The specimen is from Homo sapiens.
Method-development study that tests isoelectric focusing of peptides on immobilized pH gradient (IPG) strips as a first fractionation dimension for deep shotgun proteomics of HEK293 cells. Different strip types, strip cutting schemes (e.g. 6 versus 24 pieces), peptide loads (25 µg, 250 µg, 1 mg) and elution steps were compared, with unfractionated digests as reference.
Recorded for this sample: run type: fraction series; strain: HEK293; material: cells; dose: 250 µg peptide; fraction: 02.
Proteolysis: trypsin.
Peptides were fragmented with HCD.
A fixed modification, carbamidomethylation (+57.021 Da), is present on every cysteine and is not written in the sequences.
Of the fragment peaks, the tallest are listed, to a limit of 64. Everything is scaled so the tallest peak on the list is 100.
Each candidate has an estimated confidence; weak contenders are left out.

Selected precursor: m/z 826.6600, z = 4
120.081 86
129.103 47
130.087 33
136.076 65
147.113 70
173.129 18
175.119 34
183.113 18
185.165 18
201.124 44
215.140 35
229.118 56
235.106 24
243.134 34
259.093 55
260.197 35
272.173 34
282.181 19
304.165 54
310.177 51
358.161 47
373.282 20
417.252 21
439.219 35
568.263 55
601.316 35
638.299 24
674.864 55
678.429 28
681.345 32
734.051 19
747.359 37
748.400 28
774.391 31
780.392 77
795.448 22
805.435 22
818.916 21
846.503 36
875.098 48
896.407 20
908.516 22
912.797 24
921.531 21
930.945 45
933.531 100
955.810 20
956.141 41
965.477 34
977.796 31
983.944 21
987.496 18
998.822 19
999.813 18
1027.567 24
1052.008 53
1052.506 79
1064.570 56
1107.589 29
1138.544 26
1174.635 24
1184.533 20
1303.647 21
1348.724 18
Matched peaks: 147.113 [y(1)]; 260.197 [y(2)]; 373.282 [y(3)]; 846.503 [y(8)]; 933.531 [y(9)]; 1064.570 [y(10)]; 601.316 [y(11)++]; 875.098 [y(23)+++]; 912.797 [y(24)+++]; 955.810 [y(25)+++]; 998.822 [y(26)+++]; 310.177 [b(3)]; 439.219 [b(4)]; 568.263 [b(5)]; 681.345 [b(6)]; 965.477 [b(8)]; 930.945 [b(16)++]; 987.496 [b(17)++]; 1052.008 [b(18)++]; 747.359 [b(19)+++]; 977.796 [b(26)+++]; 129.103 [y(1)-H2O]; 130.087 [y(1)-NH3]; 1303.647 [y(23)-NH3++]; 183.113 [a(2)]; 282.181 [a(3)]; 201.124 [int VE-CO]; 215.140 [int LT]; 229.118 [int VE]; 243.134 [int EI]; 259.093 [int EE]; 358.161 [int VEE]; 120.081 [imm(F)]; 956.141 [y(25)+++ iso1]; 1052.506 [b(18)++ iso1]
Ranking: {"(-17.03)-QVVEEIFHPERPDSVDIEHMSSGLTDLLK": "99%"}
PTMs: cyclisation to pyroglutamate on the N-terminus
Molecular formula: C145H227N37O49S
Monoisotopic mass: 3302.6129 Da
Precursor error: -0.6 ppm
Share of listed intensity explained: 64%
Protein: Sec1 family domain-containing protein 2 (SCFD2, Q8WU76)
Residues: 578-606
Taxon: Homo sapiens
Measured neutral mass: 3302.611 Da